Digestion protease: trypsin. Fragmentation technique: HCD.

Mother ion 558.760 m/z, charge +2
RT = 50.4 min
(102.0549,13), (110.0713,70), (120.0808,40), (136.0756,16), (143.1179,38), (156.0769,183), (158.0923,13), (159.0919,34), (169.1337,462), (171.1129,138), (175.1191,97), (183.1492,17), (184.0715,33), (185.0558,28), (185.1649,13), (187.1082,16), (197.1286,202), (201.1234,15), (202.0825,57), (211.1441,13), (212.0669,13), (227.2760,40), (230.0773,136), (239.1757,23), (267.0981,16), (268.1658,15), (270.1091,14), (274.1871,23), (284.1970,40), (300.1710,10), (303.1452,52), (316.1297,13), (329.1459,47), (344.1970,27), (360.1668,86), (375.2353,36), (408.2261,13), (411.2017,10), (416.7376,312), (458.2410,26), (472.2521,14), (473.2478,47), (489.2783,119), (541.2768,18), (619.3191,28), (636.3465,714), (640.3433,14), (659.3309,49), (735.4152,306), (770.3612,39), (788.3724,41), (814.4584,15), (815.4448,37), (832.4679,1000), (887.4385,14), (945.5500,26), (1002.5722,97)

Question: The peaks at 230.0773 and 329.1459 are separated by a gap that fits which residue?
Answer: They sit 99.0686 apart, and that matches valine (V) (residue mass 99.0684).

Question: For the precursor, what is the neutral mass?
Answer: Using (m/z − 1.00728) × 2, the mass is 1115.505 Da.

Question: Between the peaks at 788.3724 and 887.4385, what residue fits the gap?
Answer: The spacing comes out at 99.0661. That corresponds to valine (V), residue mass 99.0684.

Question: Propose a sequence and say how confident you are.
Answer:
  NDVEWLGFH	very high, 99%

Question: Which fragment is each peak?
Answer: 102.0549 -> E immonium; 110.0713 -> H immonium; 120.0808 -> F immonium; 156.0769 -> y1; 159.0919 -> W immonium; 202.0825 -> a2; 212.0669 -> b2-H2O; 230.0773 -> b2; 303.1452 -> y2; 329.1459 -> b3; 360.1668 -> y3; 473.2478 -> y4; 659.3309 -> y5; 770.3612 -> y6-H2O; 788.3724 -> y6; 887.4385 -> y7